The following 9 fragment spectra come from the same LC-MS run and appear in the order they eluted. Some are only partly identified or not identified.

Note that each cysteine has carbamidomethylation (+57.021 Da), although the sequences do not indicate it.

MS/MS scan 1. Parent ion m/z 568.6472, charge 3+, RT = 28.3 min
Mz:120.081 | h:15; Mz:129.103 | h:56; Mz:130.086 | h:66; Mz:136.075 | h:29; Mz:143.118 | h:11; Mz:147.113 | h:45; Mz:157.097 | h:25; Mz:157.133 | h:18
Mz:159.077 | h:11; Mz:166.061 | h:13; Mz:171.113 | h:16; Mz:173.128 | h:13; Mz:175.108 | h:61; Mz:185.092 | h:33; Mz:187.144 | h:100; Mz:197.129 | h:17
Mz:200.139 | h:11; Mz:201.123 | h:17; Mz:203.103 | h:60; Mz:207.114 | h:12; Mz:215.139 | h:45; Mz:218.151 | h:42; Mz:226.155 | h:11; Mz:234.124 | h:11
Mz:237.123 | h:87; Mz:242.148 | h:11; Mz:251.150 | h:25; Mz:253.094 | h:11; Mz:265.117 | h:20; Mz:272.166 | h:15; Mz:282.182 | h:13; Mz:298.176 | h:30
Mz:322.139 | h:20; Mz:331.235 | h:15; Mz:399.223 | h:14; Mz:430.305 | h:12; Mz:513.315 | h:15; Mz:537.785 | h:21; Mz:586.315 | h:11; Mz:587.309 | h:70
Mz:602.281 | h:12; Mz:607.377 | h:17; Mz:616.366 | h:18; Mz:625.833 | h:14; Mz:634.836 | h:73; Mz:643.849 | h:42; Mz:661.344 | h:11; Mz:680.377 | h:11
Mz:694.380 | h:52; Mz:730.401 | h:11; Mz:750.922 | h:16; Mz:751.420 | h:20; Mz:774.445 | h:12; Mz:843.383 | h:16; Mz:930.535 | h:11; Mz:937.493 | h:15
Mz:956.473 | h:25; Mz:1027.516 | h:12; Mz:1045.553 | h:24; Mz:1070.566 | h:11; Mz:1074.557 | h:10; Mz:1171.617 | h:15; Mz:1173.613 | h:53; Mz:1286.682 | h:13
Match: TTITIGADDAKDAVIAK via the M+1 peak (99%)
Ions assigned: 187.144 [int. TI-CO], 587.309 [y12 2+], 130.086 [y1-NH3], 175.108 [a2], 203.103 [b2], 129.103 [y1-H2O], 1173.613 [y12], 694.380 [y14 2+], 147.113 [y1], 215.139 [int. TI], 643.849 [y13 2+], 218.151 [y2], 185.092 [b2-H2O], 298.176 [b3-H2O], 1045.553 [y10], 751.420 [y15 2+ isotope], 616.366 [y6], 201.123 [y2-NH3], 197.129 [int. TI-H2O], 171.113 [int. IG], 750.922 [y15 2+], 331.235 [y3], 399.223 [b4-H2O], 1286.682 [y13], 430.305 [y4], 143.118 [int. IG-CO], 242.148 [int. IGA], 200.139 [y2-H2O], 930.535 [y9]

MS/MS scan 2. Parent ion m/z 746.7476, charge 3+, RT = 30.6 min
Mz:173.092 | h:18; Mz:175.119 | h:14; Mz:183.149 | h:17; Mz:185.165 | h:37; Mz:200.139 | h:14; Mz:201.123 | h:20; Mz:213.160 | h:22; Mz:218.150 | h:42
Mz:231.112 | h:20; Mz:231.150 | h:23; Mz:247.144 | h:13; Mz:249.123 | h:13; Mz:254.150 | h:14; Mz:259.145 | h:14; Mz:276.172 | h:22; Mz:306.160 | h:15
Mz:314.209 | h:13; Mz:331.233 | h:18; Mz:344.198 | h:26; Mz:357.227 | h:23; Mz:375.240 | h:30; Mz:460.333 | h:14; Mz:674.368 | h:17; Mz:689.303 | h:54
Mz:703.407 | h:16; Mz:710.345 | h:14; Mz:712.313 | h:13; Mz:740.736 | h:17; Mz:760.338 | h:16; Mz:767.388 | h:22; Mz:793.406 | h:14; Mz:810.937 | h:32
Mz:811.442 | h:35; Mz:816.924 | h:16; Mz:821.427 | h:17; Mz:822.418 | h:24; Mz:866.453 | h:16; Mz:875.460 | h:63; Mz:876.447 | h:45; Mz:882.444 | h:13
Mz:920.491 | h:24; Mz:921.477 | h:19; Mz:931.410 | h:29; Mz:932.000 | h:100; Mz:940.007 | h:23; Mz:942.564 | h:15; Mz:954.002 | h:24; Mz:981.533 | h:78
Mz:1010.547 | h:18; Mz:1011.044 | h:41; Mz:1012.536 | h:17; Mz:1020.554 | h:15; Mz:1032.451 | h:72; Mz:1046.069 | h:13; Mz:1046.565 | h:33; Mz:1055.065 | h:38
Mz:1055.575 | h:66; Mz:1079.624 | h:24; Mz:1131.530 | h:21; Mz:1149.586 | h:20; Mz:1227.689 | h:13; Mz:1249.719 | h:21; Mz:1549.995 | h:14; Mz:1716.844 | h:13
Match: KFVIENEQGLHMRPAGVLAK via the M+1 peak (99%)
Ions assigned: 932.000 [y17 2+], 981.533 [y18 2+], 1055.575 [y19 2+ isotope], 875.460 [y16 2+], 218.150 [y2], 1011.044 [b18 2+ isotope], 1055.065 [y19 2+], 185.165 [int. VI-CO], 811.442 [y15 2+ isotope], 1046.565 [y19-NH3 2+], 810.937 [y15 2+], 375.240 [b3], 954.002 [b17 2+], 1079.624 [y10], 357.227 [b3-H2O], 276.172 [b2], 213.160 [int. VI], 1249.719 [y12], 201.123 [y2-NH3], 331.233 [y3], 1010.547 [b18 2+], 740.736 [prec-NH3 3+], 866.453 [y16-H2O 2+], 942.564 [y9], 200.139 [y2-H2O], 259.145 [b2-NH3], 314.209 [y3-NH3], 1046.069 [b19 2+], 247.144 [int. FV]

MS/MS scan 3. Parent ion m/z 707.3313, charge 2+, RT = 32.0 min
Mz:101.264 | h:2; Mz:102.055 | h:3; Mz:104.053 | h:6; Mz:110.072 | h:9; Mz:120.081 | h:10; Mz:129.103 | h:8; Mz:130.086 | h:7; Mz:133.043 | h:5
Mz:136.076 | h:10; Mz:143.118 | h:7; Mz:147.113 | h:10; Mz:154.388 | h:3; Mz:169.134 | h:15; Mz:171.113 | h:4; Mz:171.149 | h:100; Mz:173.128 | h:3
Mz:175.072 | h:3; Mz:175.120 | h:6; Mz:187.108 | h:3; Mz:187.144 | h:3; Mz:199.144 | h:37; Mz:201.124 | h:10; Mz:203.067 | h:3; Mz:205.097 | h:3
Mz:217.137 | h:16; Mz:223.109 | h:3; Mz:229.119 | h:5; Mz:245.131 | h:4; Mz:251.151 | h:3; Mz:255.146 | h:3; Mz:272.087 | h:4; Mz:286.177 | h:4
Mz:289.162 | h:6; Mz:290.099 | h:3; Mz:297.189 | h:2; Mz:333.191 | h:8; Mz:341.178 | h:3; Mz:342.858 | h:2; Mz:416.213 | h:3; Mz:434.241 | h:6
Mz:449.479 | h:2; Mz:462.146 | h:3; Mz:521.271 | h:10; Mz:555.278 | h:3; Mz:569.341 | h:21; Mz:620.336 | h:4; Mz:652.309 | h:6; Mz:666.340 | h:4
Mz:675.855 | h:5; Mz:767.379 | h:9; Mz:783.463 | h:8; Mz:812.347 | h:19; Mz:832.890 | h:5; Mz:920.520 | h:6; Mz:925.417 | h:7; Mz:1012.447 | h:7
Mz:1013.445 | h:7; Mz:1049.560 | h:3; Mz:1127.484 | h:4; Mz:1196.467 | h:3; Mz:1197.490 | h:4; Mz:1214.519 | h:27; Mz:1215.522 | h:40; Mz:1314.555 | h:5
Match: VVSDSICMSTWK via the M+1 peak (99%)
Ions assigned: 171.149 [a2], 1215.522 [y10 isotope], 199.144 [b2], 1214.519 [y10], 812.347 [y6], 201.124 [int. SI], 147.113 [y1], 521.271 [y4], 333.191 [y2], 129.103 [y1-H2O], 1013.445 [y8 isotope], 130.086 [y1-NH3], 1012.447 [y8], 925.417 [y7], 434.241 [y3], 652.309 [y5], 104.053 [immonium M], 133.043 [immonium C(cam)], 272.087 [int. SDS-H2O], 1127.484 [y9], 286.177 [b3], 1197.490 [y10-NH3], 203.067 [int. SD], 173.128 [int. SI-CO], 290.099 [int. SDS], 187.108 [int. VS], 175.072 [int. SD-CO]

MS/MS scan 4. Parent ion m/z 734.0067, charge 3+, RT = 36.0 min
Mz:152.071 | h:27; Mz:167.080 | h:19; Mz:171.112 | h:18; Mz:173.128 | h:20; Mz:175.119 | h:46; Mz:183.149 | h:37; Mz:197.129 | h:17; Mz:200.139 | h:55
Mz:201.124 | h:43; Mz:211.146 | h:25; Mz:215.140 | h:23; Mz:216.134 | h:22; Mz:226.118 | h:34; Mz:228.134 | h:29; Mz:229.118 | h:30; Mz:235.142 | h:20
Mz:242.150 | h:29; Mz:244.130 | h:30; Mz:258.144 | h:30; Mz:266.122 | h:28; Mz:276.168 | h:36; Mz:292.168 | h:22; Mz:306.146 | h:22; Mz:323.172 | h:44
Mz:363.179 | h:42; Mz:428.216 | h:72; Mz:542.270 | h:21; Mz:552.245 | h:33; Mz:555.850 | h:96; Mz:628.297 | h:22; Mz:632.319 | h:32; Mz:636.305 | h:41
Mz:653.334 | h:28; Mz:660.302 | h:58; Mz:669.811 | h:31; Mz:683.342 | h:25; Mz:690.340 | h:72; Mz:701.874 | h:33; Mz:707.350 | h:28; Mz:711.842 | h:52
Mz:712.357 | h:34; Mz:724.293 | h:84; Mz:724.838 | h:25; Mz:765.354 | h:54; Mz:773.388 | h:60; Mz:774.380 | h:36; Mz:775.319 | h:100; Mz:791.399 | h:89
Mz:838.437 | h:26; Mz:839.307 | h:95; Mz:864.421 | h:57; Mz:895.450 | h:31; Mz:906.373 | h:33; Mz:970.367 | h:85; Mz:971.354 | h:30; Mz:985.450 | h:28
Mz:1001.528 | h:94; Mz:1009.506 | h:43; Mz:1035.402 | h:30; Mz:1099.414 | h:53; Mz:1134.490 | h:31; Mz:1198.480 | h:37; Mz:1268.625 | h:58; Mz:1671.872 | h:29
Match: SKIEMTTPLVEMDGDEM[Oxidation]TR via the M+1 peak (99%)
Ions assigned: 775.319 [y7-CH4SO], 839.307 [y7], 1001.528 [b9], 791.399 [b7], 970.367 [y8], 724.293 [y6], 690.340 [b6], 773.388 [b7-H2O], 1099.414 [y9], 175.119 [y1], 1198.480 [y10], 276.168 [y2], 774.380 [b7-NH3], 552.245 [y4], 1035.402 [y9-CH4SO], 216.134 [b2]

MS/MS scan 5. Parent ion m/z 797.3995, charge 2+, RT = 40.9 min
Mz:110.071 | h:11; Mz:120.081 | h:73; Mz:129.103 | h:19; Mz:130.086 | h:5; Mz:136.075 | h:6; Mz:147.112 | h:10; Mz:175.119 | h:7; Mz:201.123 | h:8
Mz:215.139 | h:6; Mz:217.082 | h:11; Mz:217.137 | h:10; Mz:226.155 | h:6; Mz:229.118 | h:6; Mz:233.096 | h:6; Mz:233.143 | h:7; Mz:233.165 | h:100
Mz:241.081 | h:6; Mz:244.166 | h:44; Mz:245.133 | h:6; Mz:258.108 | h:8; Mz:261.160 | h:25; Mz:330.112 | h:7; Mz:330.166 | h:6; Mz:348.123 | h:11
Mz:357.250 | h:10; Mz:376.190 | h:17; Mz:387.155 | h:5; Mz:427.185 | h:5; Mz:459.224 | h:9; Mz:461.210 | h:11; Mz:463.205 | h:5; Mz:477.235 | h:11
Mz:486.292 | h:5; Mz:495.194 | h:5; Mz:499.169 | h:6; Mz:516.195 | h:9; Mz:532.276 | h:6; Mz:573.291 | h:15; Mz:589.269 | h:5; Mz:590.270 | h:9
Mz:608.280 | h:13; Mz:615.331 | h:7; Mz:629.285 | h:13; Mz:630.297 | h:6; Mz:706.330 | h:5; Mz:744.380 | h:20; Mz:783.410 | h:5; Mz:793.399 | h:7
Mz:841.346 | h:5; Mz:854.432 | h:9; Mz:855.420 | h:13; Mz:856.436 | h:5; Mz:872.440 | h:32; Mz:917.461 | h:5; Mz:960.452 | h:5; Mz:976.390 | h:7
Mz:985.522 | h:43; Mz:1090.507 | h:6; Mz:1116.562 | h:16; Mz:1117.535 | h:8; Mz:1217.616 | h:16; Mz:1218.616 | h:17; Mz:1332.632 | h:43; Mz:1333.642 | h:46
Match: FIDTMIQEEELPK via the M+1 peak (99%)
Ions assigned: 233.165 [a2], 120.081 [immonium F], 1333.642 [y11 isotope], 244.166 [y2], 985.522 [y8], 1332.632 [y11], 872.440 [y7], 261.160 [b2], 744.380 [y6], 129.103 [y1-H2O], 376.190 [b3], 1218.616 [y10 isotope], 1116.562 [y9], 1217.616 [y10], 608.280 [b5], 855.420 [y7-NH3], 477.235 [b4], 217.082 [int. DT], 461.210 [int. IDTM], 348.123 [int. DTM], 147.112 [y1], 357.250 [y3], 217.137 [int. MI-CO], 516.195 [int. QEEE], 854.432 [y7-H2O], 590.270 [b5-H2O], 459.224 [b4-H2O], 201.123 [int. ID-CO], 258.108 [int. QE], 330.112 [int. DTM-H2O], 615.331 [y5], 229.118 [int. ID], 226.155 [y2-H2O], 330.166 [int. IDT], 233.096 [int. TM], 245.133 [int. MI], 486.292 [y4], 130.086 [y1-NH3], 960.452 [b8-H2O]

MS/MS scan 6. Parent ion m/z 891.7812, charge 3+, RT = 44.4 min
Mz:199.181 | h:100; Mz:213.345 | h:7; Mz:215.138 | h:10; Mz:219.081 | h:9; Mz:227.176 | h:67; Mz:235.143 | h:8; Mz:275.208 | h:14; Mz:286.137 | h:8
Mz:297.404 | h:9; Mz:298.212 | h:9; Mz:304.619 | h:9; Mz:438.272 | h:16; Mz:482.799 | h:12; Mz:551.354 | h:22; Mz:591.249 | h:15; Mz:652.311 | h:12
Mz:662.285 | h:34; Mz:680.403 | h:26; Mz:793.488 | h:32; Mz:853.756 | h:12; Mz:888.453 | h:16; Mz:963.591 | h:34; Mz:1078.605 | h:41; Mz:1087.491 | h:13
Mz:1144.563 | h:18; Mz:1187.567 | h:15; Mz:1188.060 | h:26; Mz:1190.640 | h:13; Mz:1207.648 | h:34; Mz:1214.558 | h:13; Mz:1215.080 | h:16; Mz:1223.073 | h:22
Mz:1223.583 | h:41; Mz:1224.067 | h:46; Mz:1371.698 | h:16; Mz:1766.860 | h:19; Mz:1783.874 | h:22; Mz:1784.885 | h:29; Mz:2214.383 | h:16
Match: ILASMEKDPSDNYEDGLLELYKK via the M+2 peak (95%)
Ions assigned: 199.181 [a2], 227.176 [b2], 1223.583 [y21 2+ isotope], 1078.605 [y9], 963.591 [y8], 1207.648 [y10], 793.488 [y6], 1784.885 [y15 isotope], 680.403 [y5], 1223.073 [y21 2+], 551.354 [y4], 1783.874 [y15], 1766.860 [y15-NH3], 438.272 [y3], 888.453 [b8], 1187.567 [b11], 275.208 [y2], 1190.640 [y10-NH3], 1214.558 [y21-NH3 2+], 219.081 [int. SM], 298.212 [b3]

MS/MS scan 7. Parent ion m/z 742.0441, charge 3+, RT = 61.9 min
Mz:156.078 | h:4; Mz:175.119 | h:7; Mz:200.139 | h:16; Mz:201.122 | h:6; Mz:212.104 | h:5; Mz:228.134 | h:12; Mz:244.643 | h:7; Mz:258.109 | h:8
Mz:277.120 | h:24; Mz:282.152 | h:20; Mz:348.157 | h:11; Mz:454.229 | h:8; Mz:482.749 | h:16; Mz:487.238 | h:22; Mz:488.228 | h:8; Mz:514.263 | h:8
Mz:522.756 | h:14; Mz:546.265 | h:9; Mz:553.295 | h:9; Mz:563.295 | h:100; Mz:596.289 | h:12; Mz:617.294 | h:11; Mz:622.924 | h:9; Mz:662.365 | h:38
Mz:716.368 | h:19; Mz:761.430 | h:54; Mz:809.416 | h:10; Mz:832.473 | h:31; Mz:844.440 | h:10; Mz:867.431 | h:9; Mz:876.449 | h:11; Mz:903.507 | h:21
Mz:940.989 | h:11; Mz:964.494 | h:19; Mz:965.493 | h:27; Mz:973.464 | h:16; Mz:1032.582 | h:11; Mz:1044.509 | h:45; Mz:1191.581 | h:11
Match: YPLDQVQEAFEAAVVPGAYR via the M+1 peak (98%)
Ions assigned: 563.295 [y5], 761.430 [y7], 1044.509 [b9], 662.365 [y6], 832.473 [y8], 277.120 [int. FE], 903.507 [y9], 282.152 [y5 2+], 716.368 [b6], 973.464 [b8], 200.139 [int. QV-CO], 228.134 [int. QV], 1191.581 [b10], 617.294 [b5], 348.157 [int. EAF], 546.265 [y5-NH3], 258.109 [int. QE], 454.229 [int. PLDQ], 175.119 [y1]

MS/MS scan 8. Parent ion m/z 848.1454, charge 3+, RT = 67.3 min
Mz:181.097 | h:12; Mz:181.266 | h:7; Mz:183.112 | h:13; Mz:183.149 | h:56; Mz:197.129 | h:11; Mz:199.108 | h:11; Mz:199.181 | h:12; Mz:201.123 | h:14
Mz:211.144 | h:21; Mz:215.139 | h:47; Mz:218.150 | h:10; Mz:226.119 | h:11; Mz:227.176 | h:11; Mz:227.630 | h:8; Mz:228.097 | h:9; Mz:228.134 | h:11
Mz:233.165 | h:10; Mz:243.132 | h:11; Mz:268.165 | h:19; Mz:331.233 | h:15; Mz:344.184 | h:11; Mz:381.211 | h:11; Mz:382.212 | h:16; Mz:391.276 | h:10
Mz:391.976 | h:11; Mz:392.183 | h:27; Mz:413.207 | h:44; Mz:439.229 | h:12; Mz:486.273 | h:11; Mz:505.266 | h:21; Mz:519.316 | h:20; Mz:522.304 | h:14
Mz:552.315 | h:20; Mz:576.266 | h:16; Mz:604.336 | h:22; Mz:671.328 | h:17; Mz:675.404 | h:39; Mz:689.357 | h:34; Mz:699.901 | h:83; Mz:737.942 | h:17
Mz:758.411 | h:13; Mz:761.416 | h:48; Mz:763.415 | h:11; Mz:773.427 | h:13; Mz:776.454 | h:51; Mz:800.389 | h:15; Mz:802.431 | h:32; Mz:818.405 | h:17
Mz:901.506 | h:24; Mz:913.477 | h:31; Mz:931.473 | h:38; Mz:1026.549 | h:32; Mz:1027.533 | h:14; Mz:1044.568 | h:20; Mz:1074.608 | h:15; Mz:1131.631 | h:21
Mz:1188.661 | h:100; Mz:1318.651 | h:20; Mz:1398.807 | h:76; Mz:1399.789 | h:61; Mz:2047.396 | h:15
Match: ELPTVDYILVPIGGGGLATGVSTLAK via the M+1 peak (99%)
Ions assigned: 1188.661 [y14], 699.901 [y16 2+], 1398.807 [y16], 183.149 [int. LP-CO], 776.454 [y8], 215.139 [a2], 413.207 [int. PTVD], 675.404 [y7], 931.473 [b8], 1026.549 [b9-H2O], 913.477 [b8-H2O], 392.183 [int. DYI], 211.144 [int. LP], 505.266 [int. DYIL], 1131.631 [y13], 519.316 [y5], 1044.568 [b9], 268.165 [int. PIG], 818.405 [b7], 576.266 [int. PTVDY], 331.233 [y3], 800.389 [b7-H2O], 1074.608 [y12], 201.123 [y2-NH3], 181.097 [int. PT-H2O], 199.181 [int. IL-CO], 439.229 [int. PIGGGG], 228.134 [int. IGG], 243.132 [b2], 197.129 [int. VP], 227.176 [int. IL], 199.108 [int. PT], 218.150 [y2]

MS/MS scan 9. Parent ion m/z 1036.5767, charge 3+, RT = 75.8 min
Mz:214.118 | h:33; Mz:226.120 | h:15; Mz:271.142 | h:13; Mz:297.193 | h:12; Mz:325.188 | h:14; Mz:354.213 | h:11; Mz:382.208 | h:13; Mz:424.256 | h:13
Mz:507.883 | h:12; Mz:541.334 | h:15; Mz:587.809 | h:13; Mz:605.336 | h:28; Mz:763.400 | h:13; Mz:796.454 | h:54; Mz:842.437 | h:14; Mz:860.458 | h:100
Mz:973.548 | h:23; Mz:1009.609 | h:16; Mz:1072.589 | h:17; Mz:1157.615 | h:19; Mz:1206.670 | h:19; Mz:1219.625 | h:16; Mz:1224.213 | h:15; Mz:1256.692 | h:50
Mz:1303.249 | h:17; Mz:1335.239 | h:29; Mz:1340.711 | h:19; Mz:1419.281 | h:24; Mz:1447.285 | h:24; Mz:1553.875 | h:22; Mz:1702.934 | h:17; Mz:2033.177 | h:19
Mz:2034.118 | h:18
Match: NVGPAGVVVAVIREDLITDDVLPGTPTM[Oxidation]LK via the M+2 peak (80%); alternatively NVGPAGVVVAVIREDLITDDVLPGTP[Oxidation]TMLK via the M+2 peak (5%)
The fragments leave the site open.
Ions assigned (best match): 860.458 [y8], 214.118 [b2], 605.336 [y5], 973.548 [y9], 1206.670 [y22 2+], 2034.118 [b20], 1072.589 [y10], 541.334 [y5-CH4SO], 226.120 [int. GPA], 842.437 [y8-H2O], 325.188 [int. VGPA], 763.400 [y7], 424.256 [int. PAGVV], 382.208 [y7 2+], 271.142 [b3]

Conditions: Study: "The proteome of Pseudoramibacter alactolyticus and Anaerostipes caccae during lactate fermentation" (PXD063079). Species listed for the study: Anaerostipes caccae and Pseudoramibacter alactolyticus. Proteomics of the chain-elongating bacteria Pseudoramibacter alactolyticus and Anaerostipes caccae grown on lactate with added acetate. For P. alactolyticus, the effect of leaving out acetate on the soluble proteome was also tested by comparing cultures grown on lactate with and without acetate. Conditions of this sample: material: cells; time: mid-exponential phase. Protein digestion was performed with trypsin. Instrument: Q Exactive; fragmentation: HCD.